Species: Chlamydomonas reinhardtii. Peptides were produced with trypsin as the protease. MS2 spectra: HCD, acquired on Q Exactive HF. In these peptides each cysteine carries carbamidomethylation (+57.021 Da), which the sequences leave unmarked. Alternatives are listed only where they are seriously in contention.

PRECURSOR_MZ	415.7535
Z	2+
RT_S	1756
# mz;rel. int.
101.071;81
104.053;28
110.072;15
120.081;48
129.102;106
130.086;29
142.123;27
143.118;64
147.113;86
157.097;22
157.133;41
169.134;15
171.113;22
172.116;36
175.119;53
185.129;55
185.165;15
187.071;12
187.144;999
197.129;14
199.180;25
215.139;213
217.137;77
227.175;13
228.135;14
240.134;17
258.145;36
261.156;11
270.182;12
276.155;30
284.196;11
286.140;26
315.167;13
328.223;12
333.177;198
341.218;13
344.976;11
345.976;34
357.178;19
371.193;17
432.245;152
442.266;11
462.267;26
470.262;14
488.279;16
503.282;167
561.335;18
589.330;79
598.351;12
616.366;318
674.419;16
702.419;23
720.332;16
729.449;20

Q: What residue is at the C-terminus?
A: Lysine [K].

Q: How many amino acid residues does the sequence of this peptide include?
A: 8 residues long.

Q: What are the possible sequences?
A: TLLAVGEK (high, 99%)

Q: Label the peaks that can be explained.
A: y1 (147.113); y2 (276.155); y3 (333.177); y4 (432.245); y5 (503.282); y6 (616.366); y7 (729.449); b2 (215.139); b3 (328.223); y1-18 (129.102); y1-17 (130.086); y2-18 (258.145); y3-18 (315.167); y6-18 (598.351); b2-18 (197.129); a2 (187.144); int AV-28 (143.118); int VG (157.097); int LA-28 (157.133); int AV (171.113); int LA (185.129); int GE (187.071); int LL-28 (199.180); int LL (227.175); int AVG (228.135); int LAV (284.196); int VGE (286.140); int LAVG (341.218); int AVGE (357.178)

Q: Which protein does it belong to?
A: Cilia- and flagella-associated protein 44 (CFAP44, A8J1V4), residues 79 to 86 (not unique: other genes encoding it, 1).

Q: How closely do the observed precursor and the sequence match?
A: Using the theoretical m/z of 415.7527, one obtains an error of +1.8 ppm.

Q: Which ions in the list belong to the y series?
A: y1, y2, y3, y4, y5, y6 and y7.